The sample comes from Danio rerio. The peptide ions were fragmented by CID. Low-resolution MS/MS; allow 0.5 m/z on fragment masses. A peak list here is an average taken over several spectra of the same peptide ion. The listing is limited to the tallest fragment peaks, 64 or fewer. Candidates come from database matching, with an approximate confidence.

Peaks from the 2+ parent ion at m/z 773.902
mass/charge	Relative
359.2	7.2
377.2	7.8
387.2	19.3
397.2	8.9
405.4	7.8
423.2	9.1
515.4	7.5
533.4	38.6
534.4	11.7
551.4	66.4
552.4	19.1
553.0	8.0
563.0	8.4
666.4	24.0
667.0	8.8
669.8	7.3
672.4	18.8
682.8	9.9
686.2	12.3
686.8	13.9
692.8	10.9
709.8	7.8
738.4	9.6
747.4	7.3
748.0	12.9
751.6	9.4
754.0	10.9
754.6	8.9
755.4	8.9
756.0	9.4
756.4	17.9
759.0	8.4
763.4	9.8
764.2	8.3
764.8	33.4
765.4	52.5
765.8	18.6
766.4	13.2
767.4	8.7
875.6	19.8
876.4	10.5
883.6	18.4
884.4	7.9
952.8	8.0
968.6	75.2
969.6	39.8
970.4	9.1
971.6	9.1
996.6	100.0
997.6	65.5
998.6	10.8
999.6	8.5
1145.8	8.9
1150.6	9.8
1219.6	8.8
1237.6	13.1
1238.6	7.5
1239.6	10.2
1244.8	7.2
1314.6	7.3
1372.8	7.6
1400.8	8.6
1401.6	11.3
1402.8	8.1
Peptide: SQSVNRPNIPGSYK
Confidence: near certain, 99%
Runners-up: none found
Modified residues: none
Formula: C66H107N21O22
Monoisotopic mass: 1545.7900 Da
Explained intensity: 54%
Residues whose order the peaks leave open: S1-Q2, N5-R6, P7-N8, P10-G11
Fragment matches: b(9) = 996.6, a(9) = 968.6, y(5) = 551.4, b(9) M+1 = 997.6, y(5)-H2O = 533.4, p-H2O²⁺ = 764.8, y(12)²⁺ = 666.4, y(8) = 875.6, y(5) M+1 = 552.4, b(6) = 672.4, b(8) = 883.6, b(12) = 1237.6, y(5)-H2O M+1 = 534.4, y(8) M+1 = 876.4, b(11) = 1150.6, y(10) = 1145.8, y(3) = 397.2, b(13) = 1400.8, b(8) M+1 = 884.4, a(13) = 1372.8, b(12) M+1 = 1238.6, y(11) = 1244.8